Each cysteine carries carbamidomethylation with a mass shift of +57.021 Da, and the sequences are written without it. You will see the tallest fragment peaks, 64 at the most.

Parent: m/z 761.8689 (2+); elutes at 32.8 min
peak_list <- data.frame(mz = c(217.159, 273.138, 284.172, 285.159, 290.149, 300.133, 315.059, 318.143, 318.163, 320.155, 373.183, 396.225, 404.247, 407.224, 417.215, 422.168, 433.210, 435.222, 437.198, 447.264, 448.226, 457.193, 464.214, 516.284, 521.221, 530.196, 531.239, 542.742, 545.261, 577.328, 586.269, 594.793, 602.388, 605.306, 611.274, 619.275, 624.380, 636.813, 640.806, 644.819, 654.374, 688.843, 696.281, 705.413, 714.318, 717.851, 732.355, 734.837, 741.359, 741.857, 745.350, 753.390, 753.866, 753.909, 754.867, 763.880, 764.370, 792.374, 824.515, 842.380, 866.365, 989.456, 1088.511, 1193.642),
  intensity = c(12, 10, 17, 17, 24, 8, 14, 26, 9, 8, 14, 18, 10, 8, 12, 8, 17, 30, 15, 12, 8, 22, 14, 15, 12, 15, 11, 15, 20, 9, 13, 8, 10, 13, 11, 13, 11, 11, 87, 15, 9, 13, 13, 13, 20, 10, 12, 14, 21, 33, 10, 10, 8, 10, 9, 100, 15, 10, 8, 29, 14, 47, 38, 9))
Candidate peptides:
1. FSTVVFQEDWHK	0.99
Precursor error: -1.3 ppm
Stretches of unproven order: F1-S2, T3-V4, E8-W10, H11-K12
Assigned peaks:
m/z 284.172: y2+
m/z 714.318: y5+
m/z 842.380: y6+
m/z 989.456: y7+
m/z 1088.511: y8+
m/z 644.819: y10++
m/z 435.222: b4+
m/z 318.143: b3-H2O+
m/z 417.215: b4-H2O+
m/z 516.284: b5-H2O+

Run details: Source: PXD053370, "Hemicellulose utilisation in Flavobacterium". This one is from Flavobacterium sp. F52. Sample conditions: strain: DSM2064 (UW101); material: whole cells; medium: minimal A medium with xyloglucan. The enzyme used for digestion was trypsin. The mass spectrometer was Orbitrap Fusion.